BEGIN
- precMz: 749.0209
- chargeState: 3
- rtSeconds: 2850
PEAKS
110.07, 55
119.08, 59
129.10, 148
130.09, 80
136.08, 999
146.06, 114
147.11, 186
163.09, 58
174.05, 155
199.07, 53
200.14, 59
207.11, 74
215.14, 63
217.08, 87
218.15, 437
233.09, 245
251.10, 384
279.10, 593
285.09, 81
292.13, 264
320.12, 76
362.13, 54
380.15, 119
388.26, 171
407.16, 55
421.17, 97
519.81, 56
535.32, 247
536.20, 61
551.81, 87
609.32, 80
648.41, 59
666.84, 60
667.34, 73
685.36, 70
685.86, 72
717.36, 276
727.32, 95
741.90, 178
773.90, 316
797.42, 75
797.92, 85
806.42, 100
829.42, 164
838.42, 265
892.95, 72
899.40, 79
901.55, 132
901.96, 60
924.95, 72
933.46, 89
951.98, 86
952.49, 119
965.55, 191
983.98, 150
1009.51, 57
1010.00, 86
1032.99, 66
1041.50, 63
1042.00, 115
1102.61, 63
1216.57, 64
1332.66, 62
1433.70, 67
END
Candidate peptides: {"YDTW[+3.9949]ELTDDHGM[+15.9949]LIFGIAK": "90%"}
Modifications: oxidation to kynurenine on W4 and oxidation on M12
Error: -0.0 ppm
Explained intensity: 84%
Cleavages seen: 15 of 18
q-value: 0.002
Neutral mass: 2244.041 Da
Order not shown by the fragments: G11-L13, G16-I17
Annotated peaks: 110.07 is imm. H; 129.10 is y1-H2O; 130.09 is y1-NH3; 136.08 is imm. Y; 147.11 is y1; 199.07 is internal-DT-H2O; 200.14 is y2-H2O; 215.14 is internal-LT; 217.08 is internal-DT; 218.15 is y2; 251.10 is a2; 279.10 is b2; 292.13 is internal-TW[+3.9949]; 320.12 is internal-W[+3.9949]E; 362.13 is b3-H2O; 380.15 is b3; 388.26 is y4; 407.16 is internal-DTW[+3.9949]; 421.17 is internal-TW[+3.9949]E; 519.81 is y10-CH4SO²⁺; 535.32 is y5; 536.20 is internal-DTW[+3.9949]E; 551.81 is y10²⁺; 609.32 is y11²⁺; 648.41 is y6; 666.84 is y12²⁺; 667.34 is y12²⁺+i; 685.36 is y13-CH4SO²⁺; 685.86 is y13-CH4SO²⁺+i; 717.36 is y13²⁺; 741.90 is y14-CH4SO²⁺; 773.90 is y14²⁺; 806.42 is y15-CH4SO²⁺; 829.42 is y15-H2O²⁺; 838.42 is y15²⁺; 901.55 is y9-CH4SO; 924.95 is y16-NH3²⁺; 933.46 is y16²⁺; 951.98 is y17-CH4SO²⁺; 952.49 is y17-CH4SO²⁺+i; 965.55 is y9; 983.98 is y17²⁺; 1032.99 is y18-NH3²⁺; 1041.50 is y18²⁺; 1042.00 is y18²⁺+i; 1102.61 is y10; 1332.66 is y12; 1433.70 is y13

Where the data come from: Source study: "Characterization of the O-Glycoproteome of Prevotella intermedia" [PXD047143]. Sample source (organism): Prevotella intermedia ATCC 25611 = DSM 20706. Proteins were proteolysed with trypsin. The instrument was Orbitrap Fusion Lumos.